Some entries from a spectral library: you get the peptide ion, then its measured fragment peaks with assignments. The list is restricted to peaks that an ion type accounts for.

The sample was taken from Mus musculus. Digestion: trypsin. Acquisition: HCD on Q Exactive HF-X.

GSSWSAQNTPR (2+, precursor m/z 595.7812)
84.045	22	Imm-Q-NH3
87.056	5	Imm-N
159.092	100	Imm-W
175.119	51	y1+
214.082	19	b3-H2O+
272.172	30	y2+
373.221	9	y3+
487.265	18	y4+
615.322	27	y5+
686.359	44	y6+
773.390	95	y7+
959.469	14	y8+
1046.499	5	y9+
Match confidence: 0.99